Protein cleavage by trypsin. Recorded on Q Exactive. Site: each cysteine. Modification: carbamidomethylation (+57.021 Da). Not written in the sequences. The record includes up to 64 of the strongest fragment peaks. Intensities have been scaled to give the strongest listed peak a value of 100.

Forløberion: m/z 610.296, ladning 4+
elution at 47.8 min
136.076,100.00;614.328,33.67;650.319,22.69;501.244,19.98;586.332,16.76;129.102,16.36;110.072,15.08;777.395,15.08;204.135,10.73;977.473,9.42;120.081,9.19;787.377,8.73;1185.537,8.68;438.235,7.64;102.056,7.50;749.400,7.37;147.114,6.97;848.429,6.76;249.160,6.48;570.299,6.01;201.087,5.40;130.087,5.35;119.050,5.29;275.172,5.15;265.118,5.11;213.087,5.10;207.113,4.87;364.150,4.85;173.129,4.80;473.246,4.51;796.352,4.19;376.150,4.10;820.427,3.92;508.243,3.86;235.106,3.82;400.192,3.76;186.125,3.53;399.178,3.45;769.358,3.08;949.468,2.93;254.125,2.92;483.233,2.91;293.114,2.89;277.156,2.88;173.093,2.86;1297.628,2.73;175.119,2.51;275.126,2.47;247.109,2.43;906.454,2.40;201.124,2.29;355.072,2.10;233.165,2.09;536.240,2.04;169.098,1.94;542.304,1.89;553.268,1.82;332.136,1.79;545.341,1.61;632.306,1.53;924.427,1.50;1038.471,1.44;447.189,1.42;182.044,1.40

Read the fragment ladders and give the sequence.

The 4+ precursor ion, m/z 610.296, has neutral mass 2437.155 Da.

From a start of water plus a proton (19.018), the y ions read from the C-terminal end:
y1 147.114: +128.096 = K
y2 204.135: +57.021 = G
y3 275.172: +71.037 = A
y4 438.235: +163.063 = Y
y5 553.268: +115.033 = D
y6 650.319: +97.051 = P
y7 787.377: +137.058 = H
y8 924.427: +137.050 = H
y9 1038.471: +114.044 = N
y10 1185.537: +147.066 = F
MH+ exceeds the last y ion by 1252.63, corresponding to a stretch that the mass alone does not identify

The b-ion series, read from the N-terminus, with a start of 1.007 (one proton):
b? 400.192: +399.185 = a stretch that the mass alone does not identify
b? 501.244: +101.052 = T
b? 614.328: +113.084 = L/I
b? 777.395: +163.067 = Y
b? 848.429: +71.034 = A
b? 977.473: +129.044 = E

Given the precursor mass, the b ion at 977.473 and the y ion at 1185.537 break bonds that are 276.16 apart: a gap that may be L/I + Y (this step gives no order)

From these steps alone: <399.185>TLYAE<276.16>FNHHPDYAGK. Each L may be isoleucine.

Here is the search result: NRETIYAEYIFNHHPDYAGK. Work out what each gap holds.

- NRE: calculated 399.187, observed 399.185
- YI: calculated 276.147, observed 276.16
The peptide's calculated mass is 2437.145 Da.

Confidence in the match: 0.99
Peaks accounted for: 102.06: imm E, 110.07: imm H, 120.08: imm F, 129.10: y_1-18, 130.09: y_1-17, 136.08: imm Y, 147.11: y_1, 173.09: internal AE-28, 186.13: y_2-18, 201.09: internal AE, 204.14: y_2, 213.09: internal PD, 249.16: internal IY-28, 254.13: b_2-17, 265.12: internal EY-28, 275.13: internal HH, 275.17: y_3, 277.16: internal IY, 293.11: internal EY, 364.15: internal YAE, 376.15: internal PDY, 399.18: internal FNH, 400.19: b_3, 438.24: y_4, 447.19: internal PDYA, 473.25: a_4, 483.23: b_4-18, 501.24: b_4, 536.24: y_5-17, 553.27: y_5, 586.33: a_5, 614.33: b_5, 632.31: y_6-18, 650.32: y_6, 749.40: a_6, 769.36: y_7-18, 777.40: b_6, 787.38: y_7, 848.43: b_7, 924.43: y_8, 977.47: b_8, 1038.47: y_9, 1185.54: y_10